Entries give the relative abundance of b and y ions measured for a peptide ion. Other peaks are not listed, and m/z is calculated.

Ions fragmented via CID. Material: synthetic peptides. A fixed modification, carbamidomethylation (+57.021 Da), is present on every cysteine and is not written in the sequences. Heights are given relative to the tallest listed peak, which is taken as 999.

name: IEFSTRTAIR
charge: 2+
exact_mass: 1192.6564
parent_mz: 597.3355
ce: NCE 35
msms:
- mz: 175.1190
  intensity: 59
  annotation: "y1+"
- mz: 243.1339
  intensity: 87
  annotation: "b2+"
- mz: 288.2030
  intensity: 14
  annotation: "y2+"
- mz: 308.6981
  intensity: 4
  annotation: "y5++"
- mz: 359.2219
  intensity: 37
  annotation: "y6++"
- mz: 359.2401
  intensity: 37
  annotation: "y3+"
- mz: 390.2024
  intensity: 12
  annotation: "b3+"
- mz: 402.7379
  intensity: 15
  annotation: "y7++"
- mz: 418.2191
  intensity: 4
  annotation: "b7++"
- mz: 453.7376
  intensity: 3
  annotation: "b8++"
- mz: 460.2878
  intensity: 86
  annotation: "y4+"
- mz: 476.2722
  intensity: 999
  annotation: "y8++"
- mz: 510.2797
  intensity: 5
  annotation: "b9++"
- mz: 540.7935
  intensity: 30
  annotation: "y9++"
- mz: 616.3889
  intensity: 3
  annotation: "y5+"
- mz: 717.4366
  intensity: 13
  annotation: "y6+"
- mz: 734.3832
  intensity: 39
  annotation: "b6+"
- mz: 804.4686
  intensity: 10
  annotation: "y7+"
- mz: 835.4308
  intensity: 18
  annotation: "b7+"
- mz: 906.4680
  intensity: 57
  annotation: "b8+"
- mz: 951.5370
  intensity: 17
  annotation: "y8+"
- mz: 1019.5520
  intensity: 271
  annotation: "b9+"
- mz: 1080.5796
  intensity: 2
  annotation: "y9+"

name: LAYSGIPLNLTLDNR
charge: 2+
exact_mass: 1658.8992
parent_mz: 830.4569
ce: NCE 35
msms:
- mz: 289.1619
  intensity: 17
  annotation: "y2+"
- mz: 348.1918
  intensity: 7
  annotation: "b3+"
- mz: 404.1888
  intensity: 12
  annotation: "y3+"
- mz: 423.2274
  intensity: 1
  annotation: "y7++"
- mz: 435.2238
  intensity: 10
  annotation: "b4+"
- mz: 492.2453
  intensity: 43
  annotation: "b5+"
- mz: 517.2729
  intensity: 22
  annotation: "y4+"
- mz: 528.2958
  intensity: 13
  annotation: "y9++"
- mz: 584.8379
  intensity: 5
  annotation: "y10++"
- mz: 605.3293
  intensity: 249
  annotation: "b6+"
- mz: 613.3486
  intensity: 2
  annotation: "y11++"
- mz: 618.3206
  intensity: 52
  annotation: "y5+"
- mz: 656.8646
  intensity: 8
  annotation: "y12++"
- mz: 702.3821
  intensity: 6
  annotation: "b7+"
- mz: 731.4046
  intensity: 23
  annotation: "y6+"
- mz: 738.3963
  intensity: 74
  annotation: "y13++"
- mz: 773.9149
  intensity: 12
  annotation: "y14++"
- mz: 815.4662
  intensity: 20
  annotation: "b8+"
- mz: 845.4476
  intensity: 30
  annotation: "y7+"
- mz: 929.5091
  intensity: 10
  annotation: "b9+"
- mz: 958.5316
  intensity: 9
  annotation: "y8+"
- mz: 1042.5931
  intensity: 28
  annotation: "b10+"
- mz: 1055.5844
  intensity: 999
  annotation: "y9+"
- mz: 1143.6409
  intensity: 10
  annotation: "b11+"
- mz: 1168.6685
  intensity: 30
  annotation: "y10+"
- mz: 1225.6899
  intensity: 58
  annotation: "y11+"
- mz: 1256.7249
  intensity: 11
  annotation: "b12+"
- mz: 1312.7219
  intensity: 25
  annotation: "y12+"
- mz: 1371.7518
  intensity: 11
  annotation: "b13+"
- mz: 1475.7853
  intensity: 3
  annotation: "y13+"
- mz: 1485.7948
  intensity: 3
  annotation: "b14+"

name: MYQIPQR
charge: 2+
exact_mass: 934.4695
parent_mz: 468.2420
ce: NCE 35
msms:
- mz: 175.1190
  intensity: 19
  annotation: "y1+"
- mz: 257.1608
  intensity: 1
  annotation: "y4++"
- mz: 295.1111
  intensity: 285
  annotation: "b2+"
- mz: 303.1775
  intensity: 13
  annotation: "y2+"
- mz: 321.1901
  intensity: 52
  annotation: "y5++"
- mz: 400.2303
  intensity: 999
  annotation: "y3+"
- mz: 402.7218
  intensity: 62
  annotation: "y6++"
- mz: 423.1697
  intensity: 473
  annotation: "b3+"
- mz: 513.3143
  intensity: 439
  annotation: "y4+"
- mz: 536.2537
  intensity: 460
  annotation: "b4+"
- mz: 633.3065
  intensity: 12
  annotation: "b5+"
- mz: 641.3729
  intensity: 825
  annotation: "y5+"
- mz: 761.3651
  intensity: 26
  annotation: "b6+"
- mz: 804.4363
  intensity: 134
  annotation: "y6+"

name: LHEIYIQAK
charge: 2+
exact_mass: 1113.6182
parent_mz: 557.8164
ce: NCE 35
msms:
- mz: 218.1499
  intensity: 15
  annotation: "y2+"
- mz: 247.1421
  intensity: 1
  annotation: "b4++"
- mz: 251.1503
  intensity: 446
  annotation: "b2+"
- mz: 346.2085
  intensity: 23
  annotation: "y3+"
- mz: 380.1928
  intensity: 235
  annotation: "b3+"
- mz: 385.2158
  intensity: 2
  annotation: "b6++"
- mz: 432.7449
  intensity: 1
  annotation: "y7++"
- mz: 449.2451
  intensity: 4
  annotation: "b7++"
- mz: 459.2926
  intensity: 52
  annotation: "y4+"
- mz: 484.7636
  intensity: 2
  annotation: "b8++"
- mz: 493.2769
  intensity: 66
  annotation: "b4+"
- mz: 501.2744
  intensity: 670
  annotation: "y8++"
- mz: 622.3559
  intensity: 168
  annotation: "y5+"
- mz: 656.3402
  intensity: 51
  annotation: "b5+"
- mz: 735.4399
  intensity: 309
  annotation: "y6+"
- mz: 769.4243
  intensity: 50
  annotation: "b6+"
- mz: 864.4825
  intensity: 999
  annotation: "y7+"
- mz: 897.4828
  intensity: 32
  annotation: "b7+"
- mz: 968.5200
  intensity: 33
  annotation: "b8+"
- mz: 1001.5414
  intensity: 7
  annotation: "y8+"

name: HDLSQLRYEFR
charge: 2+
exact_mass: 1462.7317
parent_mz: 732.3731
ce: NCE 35
msms:
- mz: 253.0931
  intensity: 32
  annotation: "b2+"
- mz: 291.1375
  intensity: 5
  annotation: "b5++"
- mz: 322.1874
  intensity: 333
  annotation: "y2+"
- mz: 366.1772
  intensity: 7
  annotation: "b3+"
- mz: 442.2429
  intensity: 12
  annotation: "y6++"
- mz: 451.2299
  intensity: 30
  annotation: "y3+"
- mz: 453.2092
  intensity: 18
  annotation: "b4+"
- mz: 506.2722
  intensity: 15
  annotation: "y7++"
- mz: 507.2618
  intensity: 3
  annotation: "b8++"
- mz: 549.7881
  intensity: 23
  annotation: "y8++"
- mz: 581.2678
  intensity: 24
  annotation: "b5+"
- mz: 606.3302
  intensity: 999
  annotation: "y9++"
- mz: 614.2933
  intensity: 51
  annotation: "y4+"
- mz: 645.3173
  intensity: 51
  annotation: "b10++"
- mz: 663.8437
  intensity: 45
  annotation: "y10++"
- mz: 694.3519
  intensity: 68
  annotation: "b6+"
- mz: 770.3944
  intensity: 12
  annotation: "y5+"
- mz: 850.4530
  intensity: 24
  annotation: "b7+"
- mz: 883.4785
  intensity: 22
  annotation: "y6+"
- mz: 1011.5370
  intensity: 5
  annotation: "y7+"
- mz: 1013.5163
  intensity: 15
  annotation: "b8+"
- mz: 1098.5691
  intensity: 10
  annotation: "y8+"
- mz: 1142.5588
  intensity: 403
  annotation: "b9+"
- mz: 1211.6531
  intensity: 2
  annotation: "y9+"
- mz: 1289.6273
  intensity: 57
  annotation: "b10+"

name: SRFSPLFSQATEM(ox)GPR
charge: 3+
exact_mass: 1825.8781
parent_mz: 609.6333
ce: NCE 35
msms:
- mz: 175.1190
  intensity: 4
  annotation: "y1+"
- mz: 238.6179
  intensity: 1
  annotation: "y4++"
- mz: 239.6241
  intensity: 2
  annotation: "b4++"
- mz: 244.1404
  intensity: 13
  annotation: "b2+"
- mz: 272.1717
  intensity: 69
  annotation: "y2+"
- mz: 288.1505
  intensity: 9
  annotation: "b5++"
- mz: 303.1392
  intensity: 11
  annotation: "y5++"
- mz: 329.1932
  intensity: 197
  annotation: "y3+"
- mz: 344.6925
  intensity: 18
  annotation: "b6++"
- mz: 353.6631
  intensity: 49
  annotation: "y6++"
- mz: 389.1816
  intensity: 49
  annotation: "y7++"
- mz: 391.2088
  intensity: 13
  annotation: "b3+"
- mz: 418.2267
  intensity: 170
  annotation: "b7++"
- mz: 453.2109
  intensity: 139
  annotation: "y8++"
- mz: 461.7427
  intensity: 192
  annotation: "b8++"
- mz: 476.2286
  intensity: 156
  annotation: "y4+"
- mz: 478.2408
  intensity: 40
  annotation: "b4+"
- mz: 496.7269
  intensity: 116
  annotation: "y9++"
- mz: 525.7720
  intensity: 369
  annotation: "b9++"
- mz: 561.2905
  intensity: 999
  annotation: "b10++"
- mz: 570.2611
  intensity: 87
  annotation: "y10++"
- mz: 575.2936
  intensity: 38
  annotation: "b5+"
- mz: 605.2712
  intensity: 32
  annotation: "y5+"
- mz: 675.3295
  intensity: 32
  annotation: "y12++"
- mz: 676.3357
  intensity: 205
  annotation: "b12++"
- mz: 688.3777
  intensity: 146
  annotation: "b6+"
- mz: 706.3188
  intensity: 523
  annotation: "y6+"
- mz: 749.8534
  intensity: 245
  annotation: "b13++"
- mz: 777.3560
  intensity: 328
  annotation: "y7+"
- mz: 778.3641
  intensity: 351
  annotation: "b14++"
- mz: 792.3798
  intensity: 33
  annotation: "y14++"
- mz: 826.8905
  intensity: 25
  annotation: "b15++"
- mz: 835.4461
  intensity: 196
  annotation: "b7+"
- mz: 870.4303
  intensity: 10
  annotation: "y15++"
- mz: 905.4146
  intensity: 48
  annotation: "y8+"
- mz: 922.4781
  intensity: 74
  annotation: "b8+"
- mz: 992.4466
  intensity: 30
  annotation: "y9+"
- mz: 1050.5367
  intensity: 59
  annotation: "b9+"
- mz: 1121.5739
  intensity: 23
  annotation: "b10+"
- mz: 1139.5150
  intensity: 2
  annotation: "y10+"
- mz: 1222.6215
  intensity: 1
  annotation: "b11+"

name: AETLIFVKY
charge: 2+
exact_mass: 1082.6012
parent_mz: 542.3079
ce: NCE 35
msms:
- mz: 182.0812
  intensity: 407
  annotation: "y1+"
- mz: 201.0870
  intensity: 153
  annotation: "b2+"
- mz: 302.1347
  intensity: 107
  annotation: "b3+"
- mz: 310.1761
  intensity: 659
  annotation: "y2+"
- mz: 335.2021
  intensity: 3
  annotation: "y5++"
- mz: 409.2445
  intensity: 174
  annotation: "y3+"
- mz: 415.2187
  intensity: 161
  annotation: "b4+"
- mz: 451.7709
  intensity: 154
  annotation: "b8++"
- mz: 506.7893
  intensity: 5
  annotation: "y8++"
- mz: 528.3028
  intensity: 621
  annotation: "b5+"
- mz: 556.3130
  intensity: 579
  annotation: "y4+"
- mz: 669.3970
  intensity: 368
  annotation: "y5+"
- mz: 675.3712
  intensity: 202
  annotation: "b6+"
- mz: 774.4396
  intensity: 999
  annotation: "b7+"
- mz: 782.4811
  intensity: 132
  annotation: "y6+"
- mz: 883.5287
  intensity: 446
  annotation: "y7+"
- mz: 902.5346
  intensity: 827
  annotation: "b8+"
- mz: 1012.5714
  intensity: 3
  annotation: "y8+"

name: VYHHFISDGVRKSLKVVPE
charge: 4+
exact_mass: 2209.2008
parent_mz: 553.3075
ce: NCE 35
msms:
- mz: 245.1132
  intensity: 282
  annotation: "y2+"
- mz: 263.1390
  intensity: 43
  annotation: "b2+"
- mz: 266.4746
  intensity: 4
  annotation: "b6+++"
- mz: 269.1320
  intensity: 4
  annotation: "b4++"
- mz: 286.1761
  intensity: 5
  annotation: "y5++"
- mz: 295.4853
  intensity: 11
  annotation: "b7+++"
- mz: 300.5235
  intensity: 4
  annotation: "y8+++"
- mz: 333.8276
  intensity: 4
  annotation: "b8+++"
- mz: 342.6663
  intensity: 45
  annotation: "b5++"
- mz: 342.7182
  intensity: 45
  annotation: "y6++"
- mz: 344.1816
  intensity: 98
  annotation: "y3+"
- mz: 352.5573
  intensity: 3
  annotation: "y9+++"
- mz: 385.5800
  intensity: 264
  annotation: "y10+++"
- mz: 386.2342
  intensity: 32
  annotation: "y7++"
- mz: 399.2083
  intensity: 241
  annotation: "b6++"
- mz: 400.1979
  intensity: 73
  annotation: "b3+"
- mz: 404.5872
  intensity: 44
  annotation: "y11+++"
- mz: 442.7243
  intensity: 60
  annotation: "b7++"
- mz: 442.9295
  intensity: 60
  annotation: "y12+++"
- mz: 443.2500
  intensity: 19
  annotation: "y4+"
- mz: 450.2816
  intensity: 16
  annotation: "y8++"
- mz: 471.9402
  intensity: 77
  annotation: "y13+++"
- mz: 480.5896
  intensity: 40
  annotation: "b12+++"
- mz: 500.2378
  intensity: 108
  annotation: "b8++"
- mz: 509.6003
  intensity: 44
  annotation: "b13+++"
- mz: 528.7485
  intensity: 119
  annotation: "b9++"
- mz: 537.2568
  intensity: 195
  annotation: "b4+"
- mz: 547.2950
  intensity: 27
  annotation: "b14+++"
- mz: 558.6577
  intensity: 3
  annotation: "y15+++"
- mz: 571.3450
  intensity: 38
  annotation: "y5+"
- mz: 577.8664
  intensity: 9
  annotation: "y10++"
- mz: 578.2827
  intensity: 19
  annotation: "b10++"
- mz: 589.9933
  intensity: 61
  annotation: "b15+++"
- mz: 604.3440
  intensity: 43
  annotation: "y16+++"
- mz: 606.3771
  intensity: 206
  annotation: "y11++"
- mz: 623.0161
  intensity: 64
  annotation: "b16+++"
- mz: 656.0389
  intensity: 999
  annotation: "b17+++"
- mz: 656.3333
  intensity: 999
  annotation: "b11++"
- mz: 663.8906
  intensity: 149
  annotation: "y12++"
- mz: 684.3253
  intensity: 139
  annotation: "b5+"
- mz: 684.4291
  intensity: 139
  annotation: "y6+"
- mz: 688.3898
  intensity: 214
  annotation: "b18+++"
- mz: 704.3847
  intensity: 336
  annotation: "y18+++"
- mz: 707.4066
  intensity: 849
  annotation: "y13++"
- mz: 720.3807
  intensity: 52
  annotation: "b12++"
- mz: 763.8968
  intensity: 97
  annotation: "b13++"
- mz: 763.9487
  intensity: 97
  annotation: "y14++"
- mz: 771.4611
  intensity: 30
  annotation: "y7+"
- mz: 797.4093
  intensity: 32
  annotation: "b6+"
- mz: 820.4388
  intensity: 11
  annotation: "b14++"
- mz: 837.4828
  intensity: 96
  annotation: "y15++"
- mz: 884.4413
  intensity: 26
  annotation: "b7+"
- mz: 884.4863
  intensity: 26
  annotation: "b15++"
- mz: 899.5560
  intensity: 4
  annotation: "y8+"
- mz: 906.0123
  intensity: 80
  annotation: "y16++"
- mz: 934.0205
  intensity: 66
  annotation: "b16++"
- mz: 974.5418
  intensity: 2
  annotation: "y17++"
- mz: 983.5547
  intensity: 3
  annotation: "b17++"
- mz: 999.4683
  intensity: 28
  annotation: "b8+"
- mz: 1055.6571
  intensity: 2
  annotation: "y9+"
- mz: 1056.0735
  intensity: 2
  annotation: "y18++"
- mz: 1056.4897
  intensity: 2
  annotation: "b9+"
- mz: 1154.7256
  intensity: 1
  annotation: "y10+"
- mz: 1155.5582
  intensity: 1
  annotation: "b10+"
- mz: 1211.7471
  intensity: 1
  annotation: "y11+"
- mz: 1311.6593
  intensity: 1
  annotation: "b11+"

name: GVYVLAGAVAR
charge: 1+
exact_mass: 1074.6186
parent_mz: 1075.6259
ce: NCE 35
msms:
- mz: 320.1605
  intensity: 115
  annotation: "b3+"
- mz: 345.2245
  intensity: 50
  annotation: "y3+"
- mz: 416.2616
  intensity: 77
  annotation: "y4+"
- mz: 419.2289
  intensity: 246
  annotation: "b4+"
- mz: 473.2831
  intensity: 247
  annotation: "y5+"
- mz: 532.3130
  intensity: 203
  annotation: "b5+"
- mz: 544.3202
  intensity: 247
  annotation: "y6+"
- mz: 603.3501
  intensity: 285
  annotation: "b6+"
- mz: 657.4042
  intensity: 246
  annotation: "y7+"
- mz: 660.3715
  intensity: 315
  annotation: "b7+"
- mz: 731.4086
  intensity: 999
  annotation: "b8+"
- mz: 756.4727
  intensity: 217
  annotation: "y8+"
- mz: 830.4771
  intensity: 403
  annotation: "b9+"
- mz: 901.5142
  intensity: 143
  annotation: "b10+"
- mz: 919.5359
  intensity: 189
  annotation: "y9+"
- mz: 1018.6044
  intensity: 45
  annotation: "y10+"

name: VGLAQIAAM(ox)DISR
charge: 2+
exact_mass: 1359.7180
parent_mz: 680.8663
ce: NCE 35
msms:
- mz: 262.1510
  intensity: 96
  annotation: "y2+"
- mz: 270.1812
  intensity: 32
  annotation: "b3+"
- mz: 341.2183
  intensity: 64
  annotation: "b4+"
- mz: 354.6709
  intensity: 6
  annotation: "y6++"
- mz: 375.2350
  intensity: 66
  annotation: "y3+"
- mz: 390.1895
  intensity: 4
  annotation: "y7++"
- mz: 446.7315
  intensity: 3
  annotation: "y8++"
- mz: 469.2769
  intensity: 134
  annotation: "b5+"
- mz: 490.2620
  intensity: 128
  annotation: "y4+"
- mz: 510.7608
  intensity: 16
  annotation: "y9++"
- mz: 546.2793
  intensity: 44
  annotation: "y10++"
- mz: 582.3610
  intensity: 291
  annotation: "b6+"
- mz: 602.8214
  intensity: 56
  annotation: "y11++"
- mz: 631.3321
  intensity: 35
  annotation: "y12++"
- mz: 637.2974
  intensity: 201
  annotation: "y5+"
- mz: 653.3981
  intensity: 265
  annotation: "b7+"
- mz: 708.3345
  intensity: 497
  annotation: "y6+"
- mz: 724.4352
  intensity: 76
  annotation: "b8+"
- mz: 779.3716
  intensity: 999
  annotation: "y7+"
- mz: 871.4706
  intensity: 88
  annotation: "b9+"
- mz: 892.4557
  intensity: 497
  annotation: "y8+"
- mz: 986.4976
  intensity: 65
  annotation: "b10+"
- mz: 1020.5143
  intensity: 282
  annotation: "y9+"
- mz: 1091.5514
  intensity: 88
  annotation: "y10+"
- mz: 1099.5817
  intensity: 141
  annotation: "b11+"
- mz: 1186.6136
  intensity: 59
  annotation: "b12+"
- mz: 1204.6354
  intensity: 2
  annotation: "y11+"
- mz: 1261.6569
  intensity: 3
  annotation: "y12+"